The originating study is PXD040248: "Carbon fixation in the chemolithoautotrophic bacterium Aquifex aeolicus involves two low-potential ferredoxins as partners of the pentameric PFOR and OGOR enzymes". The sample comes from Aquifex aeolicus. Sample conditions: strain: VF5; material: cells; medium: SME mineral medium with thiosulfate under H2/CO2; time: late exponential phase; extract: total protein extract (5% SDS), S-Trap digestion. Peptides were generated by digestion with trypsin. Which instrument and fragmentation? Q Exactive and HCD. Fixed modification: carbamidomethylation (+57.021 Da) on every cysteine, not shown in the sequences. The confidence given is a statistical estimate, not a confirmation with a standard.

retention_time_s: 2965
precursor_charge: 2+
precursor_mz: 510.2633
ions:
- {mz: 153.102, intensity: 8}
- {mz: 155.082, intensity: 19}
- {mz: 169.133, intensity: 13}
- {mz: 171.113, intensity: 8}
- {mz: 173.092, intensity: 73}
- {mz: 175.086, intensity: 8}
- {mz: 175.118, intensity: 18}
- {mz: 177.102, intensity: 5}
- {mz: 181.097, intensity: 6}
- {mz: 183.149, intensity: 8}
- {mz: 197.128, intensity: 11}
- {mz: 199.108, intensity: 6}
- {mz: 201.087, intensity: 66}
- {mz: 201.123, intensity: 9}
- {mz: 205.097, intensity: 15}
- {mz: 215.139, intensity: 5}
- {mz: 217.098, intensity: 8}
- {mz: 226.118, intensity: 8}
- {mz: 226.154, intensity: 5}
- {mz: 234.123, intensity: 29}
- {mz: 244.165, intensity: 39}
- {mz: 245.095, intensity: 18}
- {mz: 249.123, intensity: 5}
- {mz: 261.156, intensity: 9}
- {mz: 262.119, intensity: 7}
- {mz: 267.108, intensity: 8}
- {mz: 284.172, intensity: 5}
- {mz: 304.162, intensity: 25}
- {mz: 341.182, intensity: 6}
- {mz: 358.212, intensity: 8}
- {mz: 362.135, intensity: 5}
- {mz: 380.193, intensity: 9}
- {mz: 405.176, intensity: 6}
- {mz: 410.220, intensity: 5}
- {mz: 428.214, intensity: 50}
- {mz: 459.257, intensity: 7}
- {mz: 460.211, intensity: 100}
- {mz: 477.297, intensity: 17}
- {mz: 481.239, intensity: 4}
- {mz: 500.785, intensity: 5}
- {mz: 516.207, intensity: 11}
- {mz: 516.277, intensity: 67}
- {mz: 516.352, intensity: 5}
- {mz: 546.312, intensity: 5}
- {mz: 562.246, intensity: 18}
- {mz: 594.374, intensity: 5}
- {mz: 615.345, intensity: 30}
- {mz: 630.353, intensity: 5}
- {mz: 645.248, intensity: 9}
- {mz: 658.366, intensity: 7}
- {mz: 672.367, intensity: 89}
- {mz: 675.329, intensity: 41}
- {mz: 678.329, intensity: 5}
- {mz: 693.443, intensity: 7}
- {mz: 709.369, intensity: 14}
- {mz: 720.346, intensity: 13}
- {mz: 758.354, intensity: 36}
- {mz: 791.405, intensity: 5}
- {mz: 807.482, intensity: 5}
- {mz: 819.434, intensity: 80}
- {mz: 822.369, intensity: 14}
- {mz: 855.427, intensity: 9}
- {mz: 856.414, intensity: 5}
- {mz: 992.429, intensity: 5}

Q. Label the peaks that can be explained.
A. y2 +PK 244.165, y3 +N 358.212, y4 +T 459.257, y5 +G 516.277, y6 +V 615.345, y7 +G 672.367, y8 +F 819.434, y8^2 410.220, b2 +AE 201.087, b4 +FG 405.176, y2-18 226.154, y3-17 341.182, a2 173.092, internal-FG-28 177.102, internal-FG 205.097

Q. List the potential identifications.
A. AEFGVGTNPK
Match confidence: 0.99

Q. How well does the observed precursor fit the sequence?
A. Error +3.6 ppm vs. calculated m/z 510.2615.